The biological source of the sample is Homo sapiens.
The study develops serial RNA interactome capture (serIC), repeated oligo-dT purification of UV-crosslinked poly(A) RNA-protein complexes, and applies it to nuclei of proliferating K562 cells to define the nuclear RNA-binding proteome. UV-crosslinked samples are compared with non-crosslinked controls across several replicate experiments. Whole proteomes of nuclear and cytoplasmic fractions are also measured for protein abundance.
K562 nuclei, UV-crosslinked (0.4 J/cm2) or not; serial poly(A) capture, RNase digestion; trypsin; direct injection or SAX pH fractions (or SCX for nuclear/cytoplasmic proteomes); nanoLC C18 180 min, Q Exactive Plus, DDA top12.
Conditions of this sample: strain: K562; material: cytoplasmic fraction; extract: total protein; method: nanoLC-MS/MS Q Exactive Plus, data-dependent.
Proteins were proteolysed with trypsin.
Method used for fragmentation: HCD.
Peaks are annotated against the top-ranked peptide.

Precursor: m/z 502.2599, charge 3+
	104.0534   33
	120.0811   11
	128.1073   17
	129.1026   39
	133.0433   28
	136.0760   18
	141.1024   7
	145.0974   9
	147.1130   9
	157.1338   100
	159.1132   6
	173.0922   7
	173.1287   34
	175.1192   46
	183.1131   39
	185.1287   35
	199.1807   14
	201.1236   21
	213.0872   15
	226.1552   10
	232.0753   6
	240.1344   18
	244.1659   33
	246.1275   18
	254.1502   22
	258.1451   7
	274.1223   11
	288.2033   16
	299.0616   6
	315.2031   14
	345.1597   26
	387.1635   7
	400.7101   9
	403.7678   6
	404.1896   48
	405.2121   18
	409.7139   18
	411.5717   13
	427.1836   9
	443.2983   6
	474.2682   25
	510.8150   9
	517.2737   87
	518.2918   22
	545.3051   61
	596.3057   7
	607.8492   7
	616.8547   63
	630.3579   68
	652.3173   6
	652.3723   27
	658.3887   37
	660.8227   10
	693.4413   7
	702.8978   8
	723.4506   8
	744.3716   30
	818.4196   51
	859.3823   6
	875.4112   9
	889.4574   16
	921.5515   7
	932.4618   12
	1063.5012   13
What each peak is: y1+ +R (175.1192), y3+ +ND (404.1896), y4+ +L (517.2737), y5+ +L (630.3579), y7+ +GM (818.4196), y7++ (409.7139), y8+ +N (932.4618), y9+ +M (1063.5012), y10++ +K (596.3057), y11++ +E (660.8227), b2+ +AI (185.1287), b7+ (744.3716), b8+ +M (875.4112), y3-NH3+ (387.1635), y7-H2O++ (400.7101), y11-NH3++ (652.3173), a2+ (157.1338), internal EK-H2O (240.1344), internal EK (258.1451), M immonium (104.0534)
Candidate peptides:
1) AIEKMNGMLLNDR (confidence 99%)
Modifications: none
Elemental formula: C62H109N19O20S2
Theoretical neutral mass: 1503.7538 Da
Precursor error: +2.7 ppm
Explained intensity: 44%
Backbone bonds with an ion: 10 of 12
Observed mass: 1503.758 Da
Order taken from the database: A1-I2, N11-D12
Likely also present: VTAPDVDLHLKAPK (3+), giving y1+ (147.1130), b2+ (201.1236), y2+ (244.1659), y3+ (315.2031), y4+ (443.2983), y6+ (693.4413), y8+ (921.5515)